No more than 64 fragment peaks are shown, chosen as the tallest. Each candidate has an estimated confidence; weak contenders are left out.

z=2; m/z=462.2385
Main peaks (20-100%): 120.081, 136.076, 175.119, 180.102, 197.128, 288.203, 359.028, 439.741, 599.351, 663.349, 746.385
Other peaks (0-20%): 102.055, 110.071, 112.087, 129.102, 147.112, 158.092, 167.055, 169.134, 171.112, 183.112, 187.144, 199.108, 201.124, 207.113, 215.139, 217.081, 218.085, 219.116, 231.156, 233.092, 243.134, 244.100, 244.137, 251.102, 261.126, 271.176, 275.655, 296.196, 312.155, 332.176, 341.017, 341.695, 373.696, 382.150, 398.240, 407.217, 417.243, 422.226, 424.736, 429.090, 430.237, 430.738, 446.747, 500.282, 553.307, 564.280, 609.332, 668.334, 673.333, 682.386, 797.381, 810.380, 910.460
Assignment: LM(+15.99)VM(+15.99)EIR
How sure: 99%
PTMs: oxidation on M2 and oxidation on M4 | Chemical formula: C38H70N10O12S2 | Calculated mass: 922.4616 Da | Bonds covered: 6 of 6 | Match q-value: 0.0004 | Measured neutral mass: 922.462 Da | Residues whose order the peaks leave open: none
Assigned peaks: 175.119 y1 | 288.203 y2 | 417.243 y3 | 564.280 y4 | 663.349 y5 | 332.176 y5++ | 810.380 y6 | 261.126 b2 | 158.092 y1-NH3 | 271.176 y2-NH3 | 500.282 y4-CH4SO | 599.351 y5-CH4SO | 746.385 y6-CH4SO | 197.128 b2-CH4SO | 296.196 b3-CH4SO | 430.237 precursor-CH4SO++ | 102.055 imm. E | 112.087 imm. R-NH3
Likely co-fragmented peptide: YDPTIEDSYRK (3+), giving 147.112 y1 | 553.307 y4 | 668.334 y5 | 797.381 y6 | 910.460 y7

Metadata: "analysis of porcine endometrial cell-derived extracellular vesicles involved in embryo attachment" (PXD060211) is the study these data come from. Sample species: Sus scrofa domesticus. Recorded for this sample: strain: primary endometrial cells; material: extracellular vesicles from cell culture medium; medium: DMEM without fetal bovine serum. The protein sample was treated with trypsin for digestion. Source instrument: Q Exactive.